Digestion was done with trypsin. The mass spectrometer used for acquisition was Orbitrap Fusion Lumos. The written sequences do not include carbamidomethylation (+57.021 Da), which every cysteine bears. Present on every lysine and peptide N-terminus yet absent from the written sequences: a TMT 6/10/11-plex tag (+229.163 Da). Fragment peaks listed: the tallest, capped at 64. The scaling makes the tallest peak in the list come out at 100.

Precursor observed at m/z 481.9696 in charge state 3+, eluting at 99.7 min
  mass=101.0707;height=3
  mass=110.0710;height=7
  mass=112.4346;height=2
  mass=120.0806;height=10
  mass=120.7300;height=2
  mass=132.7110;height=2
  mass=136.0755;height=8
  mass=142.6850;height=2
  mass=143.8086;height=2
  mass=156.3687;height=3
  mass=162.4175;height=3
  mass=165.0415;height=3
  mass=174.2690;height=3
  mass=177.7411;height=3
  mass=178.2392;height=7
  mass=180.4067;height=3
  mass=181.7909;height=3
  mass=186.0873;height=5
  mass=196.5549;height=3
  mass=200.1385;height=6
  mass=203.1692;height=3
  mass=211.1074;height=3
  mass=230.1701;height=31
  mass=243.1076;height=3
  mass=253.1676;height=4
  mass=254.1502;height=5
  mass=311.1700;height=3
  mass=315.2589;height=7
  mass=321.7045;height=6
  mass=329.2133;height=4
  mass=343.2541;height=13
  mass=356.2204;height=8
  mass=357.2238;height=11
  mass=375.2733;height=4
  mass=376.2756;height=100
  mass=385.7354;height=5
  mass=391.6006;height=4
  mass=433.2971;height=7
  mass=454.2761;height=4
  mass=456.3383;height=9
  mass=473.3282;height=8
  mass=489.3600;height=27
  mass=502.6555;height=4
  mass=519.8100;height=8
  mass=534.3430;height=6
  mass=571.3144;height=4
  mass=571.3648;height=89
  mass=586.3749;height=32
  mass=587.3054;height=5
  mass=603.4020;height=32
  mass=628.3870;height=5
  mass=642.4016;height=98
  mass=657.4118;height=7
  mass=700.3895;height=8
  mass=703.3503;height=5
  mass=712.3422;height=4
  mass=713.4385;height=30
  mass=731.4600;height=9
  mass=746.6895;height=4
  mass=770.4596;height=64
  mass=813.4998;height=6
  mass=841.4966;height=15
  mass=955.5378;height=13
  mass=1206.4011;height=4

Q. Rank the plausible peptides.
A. LLDAAGANLK
Probability: 0.99

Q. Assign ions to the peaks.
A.
* 376.2756 = y_1 +K
* 489.3600 = y_2 +L
* 603.4020 = y_3 +N
* 731.4600 = y_5 +GA
* 343.2541 = b_1 +L
* 456.3383 = b_2 +L
* 571.3648 = b_3 +D
* 642.4016 = b_4 +A
* 713.4385 = b_5 +A
* 770.4596 = b_6 +G
* 841.4966 = b_7 +A
* 955.5378 = b_8 +N
* 586.3749 = y_3-NH3
* 657.4118 = y_4-NH3
* 329.2133 = y_4-NH3++
* 315.2589 = a_1
* 813.4998 = a_7
* 186.0873 = internal AN
* 243.1076 = internal GAN
* 230.1701 = whole tag

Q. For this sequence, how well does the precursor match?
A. Calculated m/z 481.9694 implies an error of +0.5 ppm.